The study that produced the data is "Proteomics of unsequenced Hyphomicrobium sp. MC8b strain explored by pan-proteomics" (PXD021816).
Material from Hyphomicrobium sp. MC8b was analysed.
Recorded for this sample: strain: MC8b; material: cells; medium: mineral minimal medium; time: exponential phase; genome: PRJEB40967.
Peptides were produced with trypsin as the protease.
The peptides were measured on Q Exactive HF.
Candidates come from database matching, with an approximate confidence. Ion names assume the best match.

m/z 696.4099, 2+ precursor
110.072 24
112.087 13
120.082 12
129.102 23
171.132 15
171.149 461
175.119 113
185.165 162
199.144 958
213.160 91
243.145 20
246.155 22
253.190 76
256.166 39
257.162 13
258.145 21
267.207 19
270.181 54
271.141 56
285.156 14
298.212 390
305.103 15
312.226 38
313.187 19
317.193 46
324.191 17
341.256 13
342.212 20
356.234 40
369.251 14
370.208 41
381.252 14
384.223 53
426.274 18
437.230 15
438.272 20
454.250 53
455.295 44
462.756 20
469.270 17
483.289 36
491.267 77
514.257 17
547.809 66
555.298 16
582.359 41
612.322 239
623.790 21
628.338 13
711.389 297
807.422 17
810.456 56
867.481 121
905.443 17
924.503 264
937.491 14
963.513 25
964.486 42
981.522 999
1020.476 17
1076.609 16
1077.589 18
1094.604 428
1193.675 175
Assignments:
m/z 110.072: imm. H
m/z 112.087: imm. R-NH3
m/z 171.149: a2
m/z 175.119: y1
m/z 185.165: internal-VL-CO
m/z 199.144: b2
m/z 213.160: internal-VL
m/z 246.155: y2
m/z 256.166: internal-GVV
m/z 258.145: internal-VGT
m/z 270.181: internal-VLG
m/z 271.141: internal-GGGV
m/z 285.156: internal-LGGG
m/z 298.212: b3
m/z 312.226: internal-VVL
m/z 313.187: internal-GGVV
m/z 317.193: y3
m/z 369.251: internal-VVLG
m/z 437.230: y4-NH3
m/z 454.250: y4
m/z 462.756: y10^2
m/z 491.267: y11^2
m/z 547.809: y12^2
m/z 555.298: y5
m/z 582.359: b7
m/z 612.322: y6
m/z 711.389: y7
m/z 810.456: y8
m/z 867.481: y9
m/z 924.503: y10
m/z 963.513: y11-H2O
m/z 964.486: y11-NH3
m/z 981.522: y11
m/z 1076.609: y12-H2O
m/z 1077.589: y12-NH3
m/z 1094.604: y12
m/z 1193.675: y13
Best hit: VVVLGGGVVGTHAAR
Probability: 0.99
Modifications: none | Theoretical neutral mass: 1390.8045 Da | Explained intensity: 90% | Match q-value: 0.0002 | Residues the ladder does not order: none